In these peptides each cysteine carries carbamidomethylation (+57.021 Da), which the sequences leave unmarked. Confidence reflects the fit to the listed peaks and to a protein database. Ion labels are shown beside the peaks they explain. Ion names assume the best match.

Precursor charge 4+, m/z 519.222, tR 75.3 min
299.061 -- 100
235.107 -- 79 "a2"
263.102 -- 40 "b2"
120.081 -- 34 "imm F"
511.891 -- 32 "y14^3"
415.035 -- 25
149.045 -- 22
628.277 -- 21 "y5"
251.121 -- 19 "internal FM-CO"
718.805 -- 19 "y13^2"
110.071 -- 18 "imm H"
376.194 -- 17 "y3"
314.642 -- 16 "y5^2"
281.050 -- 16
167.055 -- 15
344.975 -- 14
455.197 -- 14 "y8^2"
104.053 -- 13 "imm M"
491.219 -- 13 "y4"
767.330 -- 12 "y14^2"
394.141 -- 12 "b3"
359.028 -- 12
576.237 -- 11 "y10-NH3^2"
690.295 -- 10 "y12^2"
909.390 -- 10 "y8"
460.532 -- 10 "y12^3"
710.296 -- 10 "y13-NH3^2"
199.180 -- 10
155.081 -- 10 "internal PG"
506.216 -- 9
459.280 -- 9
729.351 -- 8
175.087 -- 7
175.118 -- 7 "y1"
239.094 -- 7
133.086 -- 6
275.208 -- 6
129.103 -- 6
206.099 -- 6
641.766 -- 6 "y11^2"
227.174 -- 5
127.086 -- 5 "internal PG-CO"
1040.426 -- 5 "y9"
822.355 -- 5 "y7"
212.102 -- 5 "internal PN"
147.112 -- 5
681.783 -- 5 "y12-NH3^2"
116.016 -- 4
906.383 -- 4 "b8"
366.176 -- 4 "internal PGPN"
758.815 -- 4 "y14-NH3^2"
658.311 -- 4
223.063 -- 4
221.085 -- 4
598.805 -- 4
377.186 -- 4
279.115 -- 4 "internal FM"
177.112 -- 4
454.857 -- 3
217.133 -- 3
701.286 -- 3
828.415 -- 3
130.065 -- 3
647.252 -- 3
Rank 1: DFMFPGPNQMSGHHDSNR (0.99)
Mods: none
Formula: C87H124N28O28S2
Calculated mass: 2072.8581 Da
Explained intensity: 59%

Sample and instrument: In terms of species, the sample is from Homo sapiens. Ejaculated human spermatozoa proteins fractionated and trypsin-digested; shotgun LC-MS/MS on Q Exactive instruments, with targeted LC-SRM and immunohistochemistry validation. Conditions of this sample: material: ejaculated spermatozoa. The digest was prepared with trypsin. Fragmentation was carried out by HCD.